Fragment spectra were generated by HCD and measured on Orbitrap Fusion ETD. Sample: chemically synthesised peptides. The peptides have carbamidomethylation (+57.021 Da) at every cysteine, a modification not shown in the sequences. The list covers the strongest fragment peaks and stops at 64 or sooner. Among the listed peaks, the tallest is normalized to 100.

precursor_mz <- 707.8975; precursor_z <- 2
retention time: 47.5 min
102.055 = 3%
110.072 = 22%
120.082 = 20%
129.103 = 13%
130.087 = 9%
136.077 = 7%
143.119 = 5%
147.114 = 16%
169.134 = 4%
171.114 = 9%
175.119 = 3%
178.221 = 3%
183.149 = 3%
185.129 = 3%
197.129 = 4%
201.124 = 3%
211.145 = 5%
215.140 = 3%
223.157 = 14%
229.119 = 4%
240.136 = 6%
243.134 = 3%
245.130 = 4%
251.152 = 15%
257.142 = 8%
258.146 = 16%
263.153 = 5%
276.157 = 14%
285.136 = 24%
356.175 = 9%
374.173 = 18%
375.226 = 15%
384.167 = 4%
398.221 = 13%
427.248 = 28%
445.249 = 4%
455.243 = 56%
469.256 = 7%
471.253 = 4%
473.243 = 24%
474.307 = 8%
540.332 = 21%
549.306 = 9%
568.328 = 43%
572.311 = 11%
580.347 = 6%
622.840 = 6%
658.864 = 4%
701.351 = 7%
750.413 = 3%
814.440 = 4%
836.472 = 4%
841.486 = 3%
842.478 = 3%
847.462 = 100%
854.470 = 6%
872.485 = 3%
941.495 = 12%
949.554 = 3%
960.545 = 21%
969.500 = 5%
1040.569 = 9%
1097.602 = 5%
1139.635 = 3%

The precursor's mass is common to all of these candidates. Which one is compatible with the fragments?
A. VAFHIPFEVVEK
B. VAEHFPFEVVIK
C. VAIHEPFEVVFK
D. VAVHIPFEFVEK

Which one? A, VAFHIPFEVVEK.

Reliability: 0.99
Ion assignments: imm E (102.055); imm H (110.072); imm F (120.082); y1-18 (129.103); y1-17 (130.087); a2 (143.119); y1 (147.114); b2 (171.114); int(IP-28) (183.149); int(EV-28) (201.124); int(IP) (211.145); int(HI-28) (223.157); int(EV) (229.119); int(PF) (245.130); int(HI) (251.152); int(FH-28) (257.142); y2-18 (258.146); y2 (276.157); int(FH) (285.136); int(AFH) (356.175); int(PFE) (374.173); y3 (375.226); int(FHI) (398.221); a4 (427.248); b4 (455.243); int(AFHI) (469.256); b8^2 (471.253); int(PFEV) (473.243); a5 (540.332); y9^2 (549.306); b5 (568.328); int(PFEVV) (572.311); y10^2 (622.840); int(PFEVVE) (701.351); y6 (750.413); y7 (847.462); b8 (941.495); y8 (960.545); b9 (1040.569); y9 (1097.602); b10 (1139.635)